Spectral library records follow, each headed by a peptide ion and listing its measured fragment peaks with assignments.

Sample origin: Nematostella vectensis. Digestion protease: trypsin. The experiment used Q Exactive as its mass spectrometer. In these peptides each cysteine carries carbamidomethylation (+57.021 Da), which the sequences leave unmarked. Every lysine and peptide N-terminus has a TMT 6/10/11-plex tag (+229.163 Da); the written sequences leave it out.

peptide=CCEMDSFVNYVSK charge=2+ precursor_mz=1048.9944
MZ=100.1031|INT=34
MZ=110.0712|INT=83
MZ=120.0805|INT=136 [imm. F]
MZ=136.0752|INT=96 [imm. Y]
MZ=140.0465|INT=89
MZ=158.1355|INT=39
MZ=168.0650|INT=28
MZ=175.1183|INT=37
MZ=176.1593|INT=185
MZ=188.1589|INT=138
MZ=226.0638|INT=27
MZ=230.1693|INT=1000 [intact tag]
MZ=248.1798|INT=29
MZ=250.1175|INT=26
MZ=301.2057|INT=44
MZ=307.1044|INT=39
MZ=313.2420|INT=29
MZ=362.2046|INT=154 [a1]
MZ=376.2743|INT=323 [y1]
MZ=390.1995|INT=238 [b1]
MZ=400.2293|INT=49
MZ=414.2895|INT=43
MZ=433.2961|INT=43
MZ=463.3060|INT=494 [y2]
MZ=515.3365|INT=39
MZ=522.2354|INT=73 [a2]
MZ=550.2296|INT=86 [b2]
MZ=562.3744|INT=171 [y3]
MZ=572.3594|INT=61
MZ=651.2766|INT=98 [a3]
MZ=679.2715|INT=244 [b3]
MZ=685.4421|INT=55
MZ=725.4363|INT=120 [y4]
MZ=810.3120|INT=81 [b4]
MZ=813.5005|INT=61
MZ=822.4537|INT=32 [y5-NH3]
MZ=839.4789|INT=179 [y5]
MZ=884.5374|INT=28
MZ=925.3377|INT=410 [b5]
MZ=938.5471|INT=85 [y6]
MZ=964.5633|INT=27
MZ=992.5583|INT=47
MZ=994.3594|INT=61 [b6-H2O]
MZ=1003.9871|INT=39
MZ=1012.3703|INT=179 [b6]
MZ=1085.6179|INT=38 [y7]
MZ=1131.4421|INT=72 [a7]
MZ=1141.4277|INT=50 [b7-H2O]
MZ=1159.4380|INT=153 [b7]
MZ=1172.6462|INT=139 [y8]
MZ=1258.5066|INT=97 [b8]
MZ=1288.6757|INT=54
MZ=1372.5465|INT=93 [b9]
MZ=1419.7167|INT=43
MZ=1535.6082|INT=56 [b10]
MZ=1536.6119|INT=116
MZ=1548.7521|INT=28
MZ=1635.6842|INT=75
MZ=1708.7831|INT=46
MZ=1722.7147|INT=30
MZ=1868.8163|INT=34
MZ=1922.8333|INT=52
MZ=1939.8538|INT=174
MZ=2079.9697|INT=113
Confidence: 0.99

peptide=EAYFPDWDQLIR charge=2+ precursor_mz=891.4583
MZ=101.0710|INT=203 [imm. Q]
MZ=110.0713|INT=204
MZ=120.0807|INT=128 [imm. F]
MZ=136.0753|INT=312 [imm. Y]
MZ=158.0919|INT=103 [y1-NH3]
MZ=159.0912|INT=245 [imm. W]
MZ=167.0810|INT=165
MZ=175.1184|INT=793 [y1]
MZ=176.1591|INT=132
MZ=185.0916|INT=107 [PD-CO internal]
MZ=188.1590|INT=130
MZ=199.1799|INT=82
MZ=210.0246|INT=858
MZ=213.0863|INT=105 [PD internal]
MZ=230.1695|INT=781 [intact tag]
MZ=233.0947|INT=161
MZ=242.1492|INT=121 [QL internal]
MZ=271.1754|INT=149 [y2-NH3]
MZ=280.1646|INT=111
MZ=288.2019|INT=76 [y2]
MZ=298.1749|INT=120
MZ=331.2166|INT=336 [a1]
MZ=359.2115|INT=692 [b1]
MZ=401.2856|INT=67 [y3]
MZ=402.2537|INT=186 [a2]
MZ=430.1710|INT=63 [WDQ internal]
MZ=430.2485|INT=639 [b2]
MZ=444.1277|INT=138
MZ=511.3334|INT=101 [y4-H2O]
MZ=514.1914|INT=199 [PDWD internal]
MZ=529.3442|INT=1000 [y4]
MZ=531.2180|INT=61
MZ=548.2859|INT=119
MZ=554.1753|INT=102
MZ=565.3162|INT=239 [a3]
MZ=593.3112|INT=815 [b3]
MZ=607.3218|INT=85
MZ=617.3069|INT=99
MZ=635.3174|INT=351
MZ=642.2501|INT=89 [PDWDQ internal]
MZ=712.3840|INT=223
MZ=755.3333|INT=63 [PDWDQL internal]
MZ=770.3856|INT=184
MZ=780.3688|INT=89
MZ=780.4257|INT=149
MZ=798.3798|INT=426
MZ=830.4484|INT=882 [y6]
MZ=945.4724|INT=116 [y7]
MZ=952.4583|INT=499 [b6]
MZ=964.4531|INT=108
MZ=982.4645|INT=142
MZ=1042.5287|INT=414 [y8]
MZ=1067.5530|INT=69
MZ=1095.5490|INT=111
MZ=1173.5790|INT=66
MZ=1189.5967|INT=188 [y9]
MZ=1253.5630|INT=204 [b8]
MZ=1352.6592|INT=132 [y10]
MZ=1381.6232|INT=80 [b9]
MZ=1423.6969|INT=225 [y11]
MZ=1479.7499|INT=790
MZ=1552.7384|INT=79
MZ=1623.7777|INT=178
MZ=1624.7723|INT=498
Confidence: 0.99